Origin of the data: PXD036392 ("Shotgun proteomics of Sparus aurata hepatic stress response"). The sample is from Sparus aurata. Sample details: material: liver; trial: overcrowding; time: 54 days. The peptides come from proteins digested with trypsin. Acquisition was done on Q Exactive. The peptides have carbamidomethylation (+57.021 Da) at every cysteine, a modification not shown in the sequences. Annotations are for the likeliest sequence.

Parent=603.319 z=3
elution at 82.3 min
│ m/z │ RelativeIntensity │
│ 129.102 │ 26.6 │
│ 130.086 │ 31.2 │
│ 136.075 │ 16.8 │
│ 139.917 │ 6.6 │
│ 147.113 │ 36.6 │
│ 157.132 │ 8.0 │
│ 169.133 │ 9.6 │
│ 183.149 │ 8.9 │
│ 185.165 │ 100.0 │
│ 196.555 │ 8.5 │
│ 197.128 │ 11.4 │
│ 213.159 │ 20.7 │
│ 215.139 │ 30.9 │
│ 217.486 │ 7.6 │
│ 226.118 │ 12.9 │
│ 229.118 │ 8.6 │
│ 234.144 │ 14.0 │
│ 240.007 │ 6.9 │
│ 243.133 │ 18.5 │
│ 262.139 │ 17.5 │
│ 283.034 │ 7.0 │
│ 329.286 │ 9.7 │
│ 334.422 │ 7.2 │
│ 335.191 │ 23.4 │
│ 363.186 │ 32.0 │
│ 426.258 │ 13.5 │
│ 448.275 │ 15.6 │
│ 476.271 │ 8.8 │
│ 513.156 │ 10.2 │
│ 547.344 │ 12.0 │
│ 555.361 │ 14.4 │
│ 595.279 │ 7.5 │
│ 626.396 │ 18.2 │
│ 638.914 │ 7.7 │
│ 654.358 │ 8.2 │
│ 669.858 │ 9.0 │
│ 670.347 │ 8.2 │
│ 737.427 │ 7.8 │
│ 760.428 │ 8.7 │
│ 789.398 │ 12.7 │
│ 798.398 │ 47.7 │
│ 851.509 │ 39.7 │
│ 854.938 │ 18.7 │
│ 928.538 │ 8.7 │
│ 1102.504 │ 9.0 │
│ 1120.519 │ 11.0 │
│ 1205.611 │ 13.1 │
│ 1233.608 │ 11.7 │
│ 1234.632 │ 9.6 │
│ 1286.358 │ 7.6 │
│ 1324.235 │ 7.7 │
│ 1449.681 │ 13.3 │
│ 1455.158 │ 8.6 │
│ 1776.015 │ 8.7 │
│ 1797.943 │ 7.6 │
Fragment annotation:
185.165 a2
798.398 y13++
147.113 y1
363.186 y3
130.086 y1-NH3
129.102 y1-H2O
213.159 b2
854.938 y14++
262.139 y2
136.075 Y immonium
789.398 y13-H2O++
476.271 y4
Top candidate: VLEEIRAQYETITDK [0.90]
Modifications: none; Formula: C79H130N20O28; Explained intensity: 43%; Cleavages seen: 6 of 14; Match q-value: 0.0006